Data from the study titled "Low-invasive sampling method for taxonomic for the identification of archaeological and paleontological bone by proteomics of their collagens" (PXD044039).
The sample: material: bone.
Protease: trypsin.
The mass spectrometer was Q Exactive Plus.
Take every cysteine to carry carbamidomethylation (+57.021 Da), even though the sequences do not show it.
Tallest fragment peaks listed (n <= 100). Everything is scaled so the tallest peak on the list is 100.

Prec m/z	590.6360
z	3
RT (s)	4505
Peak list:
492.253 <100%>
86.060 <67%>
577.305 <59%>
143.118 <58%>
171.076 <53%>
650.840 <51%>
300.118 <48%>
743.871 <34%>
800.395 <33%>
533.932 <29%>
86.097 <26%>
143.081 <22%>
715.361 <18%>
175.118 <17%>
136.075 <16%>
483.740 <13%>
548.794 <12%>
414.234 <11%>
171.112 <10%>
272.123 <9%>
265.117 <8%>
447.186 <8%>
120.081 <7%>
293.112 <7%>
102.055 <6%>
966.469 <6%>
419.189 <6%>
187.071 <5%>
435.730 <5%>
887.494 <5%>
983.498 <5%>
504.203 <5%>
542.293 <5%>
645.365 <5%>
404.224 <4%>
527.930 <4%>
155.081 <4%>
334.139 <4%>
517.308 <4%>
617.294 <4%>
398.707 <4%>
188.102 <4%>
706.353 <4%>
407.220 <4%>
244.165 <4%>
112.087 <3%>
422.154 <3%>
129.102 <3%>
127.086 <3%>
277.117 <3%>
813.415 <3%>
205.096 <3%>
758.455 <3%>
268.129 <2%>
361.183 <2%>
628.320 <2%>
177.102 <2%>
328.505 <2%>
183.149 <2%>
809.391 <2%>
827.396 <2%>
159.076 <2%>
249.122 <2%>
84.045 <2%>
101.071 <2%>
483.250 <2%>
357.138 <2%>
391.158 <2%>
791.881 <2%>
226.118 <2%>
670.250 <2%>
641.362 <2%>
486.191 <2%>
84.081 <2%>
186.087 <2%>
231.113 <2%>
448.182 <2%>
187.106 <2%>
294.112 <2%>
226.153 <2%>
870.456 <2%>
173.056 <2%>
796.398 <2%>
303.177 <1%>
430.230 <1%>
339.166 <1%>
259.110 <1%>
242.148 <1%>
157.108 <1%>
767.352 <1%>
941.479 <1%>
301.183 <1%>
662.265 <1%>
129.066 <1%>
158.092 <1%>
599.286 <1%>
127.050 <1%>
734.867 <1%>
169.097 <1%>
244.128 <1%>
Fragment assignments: 84.045 (Imm-E-H2O); 86.097 (Imm-L/I); 101.071 (int AG-CO); 102.055 (Imm-E); 112.087 (Imm-R-NH3); 120.081 (Imm-F); 127.086 (int GP-CO); 129.066 (int AG); 143.081 (int P(+15.99)G-CO); 143.118 (a2); 155.081 (int GP); 157.108 (y1-H2O); 158.092 (y1-NH3); 159.076 (int GE-CO); 169.097 (int PA); 171.076 (int P(+15.99)G); 171.112 (b2); 175.118 (y1); 177.102 (int FG-CO); 187.071 (int GE); 205.096 (int FG); 226.118 (int GPA); 249.122 (int EF-CO); 268.129 (int P(+15.99)GP); 277.117 (int EF); 300.118 (int P(+15.99)GE); 334.139 (int GEF); 339.166 (int P(+15.99)GPA); 361.183 (y3); 391.158 (int GEFG); 398.707 (y8-NH3^2); 407.220 (y8^2); 435.730 (y9^2); 447.186 (int P(+15.99)GEF); 483.250 (y10-H2O^2); 483.740 (y10-NH3^2); 492.253 (y10^2); 533.932 (y16^3); 548.794 (y11^2); 577.305 (y12^2); 599.286 (b6-H2O); 617.294 (b6); 628.320 (y6-NH3); 650.840 (y13^2); 706.353 (y14-H2O^2); 715.361 (y14^2); 734.867 (y15-H2O^2); 743.871 (y15^2); 791.881 (y16-NH3^2); 796.398 (y8-NH3); 800.395 (y16^2); 870.456 (y9); 966.469 (y10-NH3); 983.498 (y10)
Possible identities:
  GIP(+15.99)GEFGLP(+15.99)GPAGARGER: 0.45
  GLP(+15.99)GEFGLP(+15.99)GPAGARGER: 0.45